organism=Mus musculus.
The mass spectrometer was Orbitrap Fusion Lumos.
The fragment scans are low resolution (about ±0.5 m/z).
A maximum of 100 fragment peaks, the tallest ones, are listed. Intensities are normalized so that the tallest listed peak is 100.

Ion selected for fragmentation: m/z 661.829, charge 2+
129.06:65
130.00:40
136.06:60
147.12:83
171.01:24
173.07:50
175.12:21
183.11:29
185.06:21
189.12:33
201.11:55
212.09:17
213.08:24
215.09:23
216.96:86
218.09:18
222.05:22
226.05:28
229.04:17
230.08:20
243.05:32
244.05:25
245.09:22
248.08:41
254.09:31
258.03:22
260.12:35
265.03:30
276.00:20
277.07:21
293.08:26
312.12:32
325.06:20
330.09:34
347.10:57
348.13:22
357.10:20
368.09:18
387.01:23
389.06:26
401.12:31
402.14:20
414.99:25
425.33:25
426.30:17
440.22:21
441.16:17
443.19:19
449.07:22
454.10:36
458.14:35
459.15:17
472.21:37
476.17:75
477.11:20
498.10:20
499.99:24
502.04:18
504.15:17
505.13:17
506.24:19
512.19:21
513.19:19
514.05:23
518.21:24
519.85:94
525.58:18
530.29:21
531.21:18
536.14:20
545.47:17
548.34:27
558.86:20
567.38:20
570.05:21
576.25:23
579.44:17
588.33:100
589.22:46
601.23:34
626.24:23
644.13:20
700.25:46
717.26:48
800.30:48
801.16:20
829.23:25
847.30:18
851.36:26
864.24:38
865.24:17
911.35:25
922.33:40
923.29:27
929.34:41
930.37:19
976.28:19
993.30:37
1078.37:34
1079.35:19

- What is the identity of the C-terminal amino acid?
  Residue: lysine (K).

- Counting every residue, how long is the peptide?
  Number of residues: 11.

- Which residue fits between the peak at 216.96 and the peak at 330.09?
  The difference is 113.13, which corresponds to leucine or isoleucine (L/I), residue mass 113.08.

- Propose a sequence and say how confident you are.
  TDLEM[+15.9949]QIESLK (confident)

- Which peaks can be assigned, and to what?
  {"129.06": "y1-H2O", "147.12": "y1", "216.96": "b2", "260.12": "y2", "312.12": "b3-H2O", "330.09": "b3", "347.10": "y3", "476.17": "y4", "477.11": "y4+i", "589.22": "y5", "717.26": "y6", "829.23": "b7-H2O", "847.30": "b7", "864.24": "y7", "865.24": "y7+i", "976.28": "b8", "993.30": "y8"}

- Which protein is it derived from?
  Keratin, type I cytoskeletal 19 (Krt19, P19001), residues 201 to 211.